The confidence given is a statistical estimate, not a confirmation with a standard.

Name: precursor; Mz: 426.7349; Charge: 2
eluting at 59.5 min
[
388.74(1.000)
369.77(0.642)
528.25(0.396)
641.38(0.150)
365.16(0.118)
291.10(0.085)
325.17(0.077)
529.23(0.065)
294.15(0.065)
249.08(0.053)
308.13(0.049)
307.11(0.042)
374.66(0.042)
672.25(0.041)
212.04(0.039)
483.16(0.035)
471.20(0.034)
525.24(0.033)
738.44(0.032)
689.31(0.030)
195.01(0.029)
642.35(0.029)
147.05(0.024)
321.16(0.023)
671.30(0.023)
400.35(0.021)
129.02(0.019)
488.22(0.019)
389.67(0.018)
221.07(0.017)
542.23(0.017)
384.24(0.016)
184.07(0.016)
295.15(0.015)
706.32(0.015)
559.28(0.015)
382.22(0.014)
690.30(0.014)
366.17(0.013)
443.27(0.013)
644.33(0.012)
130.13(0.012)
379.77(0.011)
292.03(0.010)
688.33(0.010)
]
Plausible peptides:
  NPLYAFK (prob. 99%)
Mods: none; Chemical formula: C42H61N9O10; Explained intensity: 55%; From protein: P110 membrane protein (p110, Q600G1); Location: 87-93; Observed mass: 851.455 Da; Order not shown by the fragments: none
Peak annotations:
147.05	y1
195.01	b2-NH3
212.04	b2
294.15	y2
307.11	b3-H2O
308.13	b3-NH3
321.16	y5++
325.17	b3
365.16	y3
366.17	y3 iso1
369.77	y6++
471.20	b4-NH3
528.25	y4
529.23	y4 iso1
559.28	b5
641.38	y5
642.35	y5 iso1
689.31	b6-NH3
690.30	b6-NH3 iso1
738.44	y6

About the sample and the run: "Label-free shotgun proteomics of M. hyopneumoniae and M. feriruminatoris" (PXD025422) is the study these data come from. Organisms in this study: Mesomycoplasma hyopneumoniae 232 and Mycoplasma feriruminatoris. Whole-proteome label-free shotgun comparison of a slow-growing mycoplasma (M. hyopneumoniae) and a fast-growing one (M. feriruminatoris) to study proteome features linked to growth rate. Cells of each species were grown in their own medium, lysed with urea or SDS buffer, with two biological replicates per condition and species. Sample conditions: strain: 232; material: cells; medium: Hayflick medium without glucose with 0.5% sodium pyruvate; time: 48 h growth. The digesting enzyme was trypsin. Recorded with CID fragmentation (instrument: LTQ Orbitrap Velos). Fragments were measured at unit resolution, so match them within 0.5 m/z.